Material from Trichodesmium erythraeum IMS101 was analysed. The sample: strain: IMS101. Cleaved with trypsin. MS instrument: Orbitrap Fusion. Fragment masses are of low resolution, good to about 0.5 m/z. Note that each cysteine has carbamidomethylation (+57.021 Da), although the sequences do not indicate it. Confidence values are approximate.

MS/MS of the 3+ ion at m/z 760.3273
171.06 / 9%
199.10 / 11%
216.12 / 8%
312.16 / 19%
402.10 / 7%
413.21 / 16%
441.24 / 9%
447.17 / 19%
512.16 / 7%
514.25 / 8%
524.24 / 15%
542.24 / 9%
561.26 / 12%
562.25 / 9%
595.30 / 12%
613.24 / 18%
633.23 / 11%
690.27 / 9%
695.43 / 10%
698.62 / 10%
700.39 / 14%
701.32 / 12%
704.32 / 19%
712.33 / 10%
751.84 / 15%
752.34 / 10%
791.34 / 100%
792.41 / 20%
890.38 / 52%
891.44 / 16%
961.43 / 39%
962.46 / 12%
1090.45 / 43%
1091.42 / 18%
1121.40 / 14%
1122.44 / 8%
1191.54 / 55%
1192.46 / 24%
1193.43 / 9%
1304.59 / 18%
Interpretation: TNWQEDANQASENTEADLDK
Match probability: 90%
Modifications: none | Theoretical neutral mass: 2277.9622 Da | Explained intensity: 27% | Cleavages seen: 6 of 19 | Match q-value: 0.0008 | Protein match: DUF3110 domain-containing protein (Tery_0341, Q119L0) | Residues: 92-111 | Protein's organism: Trichodesmium erythraeum
Interpreted peaks:
* 791.34 = y7
* 792.41 = y7 isotope
* 1121.40 = y10
* 561.26 = y5
* 199.10 = b2-NH3
* 690.27 = y6
* 216.12 = b2
* 1122.44 = y10 isotope
* 512.16 = b4-H2O
* 402.10 = b3